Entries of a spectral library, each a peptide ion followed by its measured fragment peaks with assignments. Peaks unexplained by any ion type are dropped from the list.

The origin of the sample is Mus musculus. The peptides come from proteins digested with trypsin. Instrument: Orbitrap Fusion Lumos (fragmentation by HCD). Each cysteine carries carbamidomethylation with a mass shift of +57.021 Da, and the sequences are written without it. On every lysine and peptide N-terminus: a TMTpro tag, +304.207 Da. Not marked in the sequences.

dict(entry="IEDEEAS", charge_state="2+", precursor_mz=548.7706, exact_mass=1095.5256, peaks={102.06: (44, "imm E"), 106.05: (11, "y1"), 159.08: (11, "y2-H2O"), 173.09: (2, "int EA-CO"), 177.09: (15, "y2"), 201.09: (2, "int EA"), 217.08: (3, "int ED-CO"), 227.07: (3, "int ED-H2O"), 241.08: (9, "int EE-H2O"), 245.08: (13, "int ED"), 259.09: (7, "int EE"), 305.21: (8, "cleaved tag"), 356.11: (6, "int EDE-H2O"), 374.12: (3, "int EDE"), 390.30: (7, "a1"), 418.30: (37, "b1"), 519.35: (3, "a2"), 644.36: (4, "b3-H2O"), 662.37: (70, "b3"), 763.42: (15, "a4"), 773.40: (4, "b4-H2O"), 791.41: (100, "b4"), 892.46: (11, "a5"), 902.44: (1, "b5-H2O"), 920.45: (43, "b5")})
Certainty: 0.95

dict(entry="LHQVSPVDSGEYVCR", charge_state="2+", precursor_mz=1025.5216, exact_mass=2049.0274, peaks={110.07: (13, "imm H"), 175.12: (18, "y1"), 266.13: (19, "int HQ"), 305.21: (31, "cleaved tag"), 318.12: (18, "y2-NH3"), 335.15: (11, "y2"), 365.19: (9, "int HQV"), 390.30: (36, "a1"), 418.30: (86, "b1"), 527.36: (14, "a2"), 555.36: (48, "b2"), 597.28: (13, "y4"), 683.42: (42, "b3"), 782.48: (14, "b4"), 851.51: (11, "b5-H2O"), 869.52: (16, "b5"), 870.38: (100, "y7"), 1181.52: (24, "y10"), 1182.53: (32, "y10 isotope"), 1268.56: (24, "y11"), 1269.56: (34, "y11 isotope"), 1367.63: (16, "y12")})
Certainty: 0.99